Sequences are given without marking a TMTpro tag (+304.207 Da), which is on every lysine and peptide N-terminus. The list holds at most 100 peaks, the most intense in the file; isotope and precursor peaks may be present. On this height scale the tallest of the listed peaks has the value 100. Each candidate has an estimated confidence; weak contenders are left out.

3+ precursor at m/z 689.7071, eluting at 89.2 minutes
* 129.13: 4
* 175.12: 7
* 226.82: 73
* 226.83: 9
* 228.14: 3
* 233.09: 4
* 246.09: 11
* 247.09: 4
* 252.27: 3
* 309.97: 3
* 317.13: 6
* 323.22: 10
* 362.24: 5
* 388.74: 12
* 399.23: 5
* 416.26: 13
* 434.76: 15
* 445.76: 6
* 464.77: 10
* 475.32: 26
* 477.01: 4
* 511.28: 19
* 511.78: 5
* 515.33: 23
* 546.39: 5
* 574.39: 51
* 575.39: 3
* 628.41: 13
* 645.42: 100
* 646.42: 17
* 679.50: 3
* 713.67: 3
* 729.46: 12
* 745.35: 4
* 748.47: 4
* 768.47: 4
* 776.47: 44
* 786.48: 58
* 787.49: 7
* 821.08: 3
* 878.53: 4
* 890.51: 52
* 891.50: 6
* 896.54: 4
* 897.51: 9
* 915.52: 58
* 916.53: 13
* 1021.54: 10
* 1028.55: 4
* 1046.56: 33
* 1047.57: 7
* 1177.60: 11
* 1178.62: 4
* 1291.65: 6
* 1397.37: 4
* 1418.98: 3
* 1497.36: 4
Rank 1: GLVAMNMMEGTLVQIR (confidence 0.99)
Modified residues: only the fixed ones
Elemental formula: C82[13C]7H156N22[15N]2O25S3
Calculated monoisotopic mass: 2066.1011 Da
Share of listed intensity explained: 74%
Backbone bonds with an ion: 14 of 15
Measured neutral mass: 2066.099 Da
Peak annotations: 645.42 -> b4 | 786.48 -> y7 | 915.52 -> y8 | 890.51 -> b6 | 574.39 -> b3 | 776.47 -> b5 | 1046.56 -> y9 | 475.32 -> b2 | 515.33 -> y4 | 646.42 -> b4 M+1 | 628.41 -> y5 | 416.26 -> y3 | 916.53 -> y8 M+1 | 729.46 -> y6 | 1177.60 -> y10 | 246.09 -> int(MN) | 1021.54 -> b7 | 897.51 -> y8-H2O | 175.12 -> y1 | 1047.57 -> y9 M+1 | 787.49 -> y7 M+1 | 317.13 -> int(AMN) | 1291.65 -> y11 | 399.23 -> y3-NH3 | 546.39 -> a3 | 362.24 -> b1 | 1028.55 -> y9-H2O | 748.47 -> a5 | 247.09 -> int(MN) M+1 | 129.13 -> tag reporter | 768.47 -> y7-H2O | 228.14 -> int(VQ) | 575.39 -> b3 M+1

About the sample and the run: The peptides come from proteins digested with trypsin. The mass spectrometer used for acquisition was Orbitrap Fusion Lumos.